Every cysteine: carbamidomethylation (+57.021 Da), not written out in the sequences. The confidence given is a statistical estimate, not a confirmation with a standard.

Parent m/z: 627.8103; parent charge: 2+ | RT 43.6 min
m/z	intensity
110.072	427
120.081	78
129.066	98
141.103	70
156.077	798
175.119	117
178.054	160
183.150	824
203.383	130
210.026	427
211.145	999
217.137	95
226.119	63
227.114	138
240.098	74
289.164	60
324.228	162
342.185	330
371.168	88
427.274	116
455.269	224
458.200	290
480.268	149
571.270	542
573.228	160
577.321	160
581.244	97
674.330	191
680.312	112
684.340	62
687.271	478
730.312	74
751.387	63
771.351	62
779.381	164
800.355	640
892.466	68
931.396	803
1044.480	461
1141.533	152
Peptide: IPLMLNDSGSAH [almost certain, 99%]
Modified residues: none
Molecular formula: C53H87N15O18S
Monoisotopic mass: 1253.6074 Da
Precursor error: -1.1 ppm
From protein: Heat shock factor protein 1 (HSF1, Q00613)
Location: 209-220
Species: Homo sapiens
Annotation: 110.07 (imm. H) | 156.08 (y1) | 183.15 (a2) | 211.15 (b2) | 227.11 (y2) | 324.23 (b3) | 342.19 (int PLM) | 371.17 (y4) | 427.27 (a4) | 455.27 (b4) | 458.20 (y5) | 571.27 (y11^2) | 573.23 (y6) | 684.34 (int PLMLND) | 687.27 (y7) | 800.36 (y8) | 931.40 (y9) | 1044.48 (y10) | 1141.53 (y11)

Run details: The analysed material came from Homo sapiens. Experimental condition: strain: U2OS; material: cells; method: Q Exactive HF; fraction: F1. Fragmentation was done with HCD.